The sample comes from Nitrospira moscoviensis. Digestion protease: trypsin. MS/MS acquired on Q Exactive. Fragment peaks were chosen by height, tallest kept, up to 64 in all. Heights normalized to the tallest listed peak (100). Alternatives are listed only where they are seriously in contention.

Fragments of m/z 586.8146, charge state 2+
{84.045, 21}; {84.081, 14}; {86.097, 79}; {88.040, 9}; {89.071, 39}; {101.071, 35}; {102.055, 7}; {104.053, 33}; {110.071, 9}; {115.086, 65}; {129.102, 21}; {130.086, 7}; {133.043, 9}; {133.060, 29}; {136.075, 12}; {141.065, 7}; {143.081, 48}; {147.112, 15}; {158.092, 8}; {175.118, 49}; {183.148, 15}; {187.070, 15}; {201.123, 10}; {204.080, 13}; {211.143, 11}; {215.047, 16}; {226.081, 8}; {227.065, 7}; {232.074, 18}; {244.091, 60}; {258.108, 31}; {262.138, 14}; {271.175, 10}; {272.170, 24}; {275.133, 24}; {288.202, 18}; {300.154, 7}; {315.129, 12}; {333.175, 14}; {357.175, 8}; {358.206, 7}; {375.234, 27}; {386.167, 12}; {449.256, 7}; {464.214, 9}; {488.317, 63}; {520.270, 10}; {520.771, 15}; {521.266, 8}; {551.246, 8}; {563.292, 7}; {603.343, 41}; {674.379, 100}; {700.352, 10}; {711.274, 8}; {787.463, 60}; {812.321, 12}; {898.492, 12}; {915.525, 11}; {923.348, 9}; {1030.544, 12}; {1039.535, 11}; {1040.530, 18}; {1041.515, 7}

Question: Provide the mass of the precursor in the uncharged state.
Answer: Taking the proton mass 1.00728 off the m/z and then multiplying by 2 gives 1171.615 Da.

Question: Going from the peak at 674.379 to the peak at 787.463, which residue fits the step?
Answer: A difference of 113.084 is observed; it matches leucine or isoleucine (L/I), residue mass 113.084.

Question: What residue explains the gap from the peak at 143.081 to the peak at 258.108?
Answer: The gap comes to 115.027. The residue that fits is aspartate (D), residue mass 115.027.

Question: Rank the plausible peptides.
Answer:
1. AADQLADISLR (firm, 99%)

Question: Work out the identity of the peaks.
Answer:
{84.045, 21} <imm. Q-NH3>; {84.081, 14} <unknown>; {86.097, 79} <imm. L/I>; {88.040, 9} <imm. D>; {89.071, 39} <unknown>; {101.071, 35} <imm. Q>; {102.055, 7} <unknown>; {104.053, 33} <unknown>; {110.071, 9} <unknown>; {115.086, 65} <a2>; {129.102, 21} <unknown>; {130.086, 7} <unknown>; {133.043, 9} <unknown>; {133.060, 29} <unknown>; {136.075, 12} <unknown>; {141.065, 7} <unknown>; {143.081, 48} <b2>; {147.112, 15} <unknown>; {158.092, 8} <y1-NH3>; {175.118, 49} <y1>; {183.148, 15} <unknown>; {187.070, 15} <internal-AD>; {201.123, 10} <internal-IS>; {204.080, 13} <unknown>; {211.143, 11} <unknown>; {215.047, 16} <unknown>; {226.081, 8} <unknown>; {227.065, 7} <unknown>; {232.074, 18} <unknown>; {244.091, 60} <internal-DQ>; {258.108, 31} <b3>; {262.138, 14} <unknown>; {271.175, 10} <y2-NH3>; {272.170, 24} <unknown>; {275.133, 24} <unknown>; {288.202, 18} <y2>; {300.154, 7} <internal-LAD>; {315.129, 12} <internal-ADQ>; {333.175, 14} <unknown>; {357.175, 8} <internal-DQL>; {358.206, 7} <y3-NH3>; {375.234, 27} <y3>; {386.167, 12} <b4>; {449.256, 7} <y8-H2O++>; {464.214, 9} <unknown>; {488.317, 63} <y4>; {520.270, 10} <unknown>; {520.771, 15} <unknown>; {521.266, 8} <unknown>; {551.246, 8} <unknown>; {563.292, 7} <unknown>; {603.343, 41} <y5>; {674.379, 100} <y6>; {700.352, 10} <unknown>; {711.274, 8} <unknown>; {787.463, 60} <y7>; {812.321, 12} <unknown>; {898.492, 12} <y8-NH3>; {915.525, 11} <y8>; {923.348, 9} <unknown>; {1030.544, 12} <y9>; {1039.535, 11} <unknown>; {1040.530, 18} <unknown>; {1041.515, 7} <unknown>

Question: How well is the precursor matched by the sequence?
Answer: Compared with the calculated m/z (586.8171), the error amounts to -4.3 ppm.

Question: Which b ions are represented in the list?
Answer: b2, b3 and b4.

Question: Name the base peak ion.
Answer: The peak at m/z 674.379 is y6: the last 6 residues (ADISLR), charge 1+.

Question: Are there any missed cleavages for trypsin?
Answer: No, none.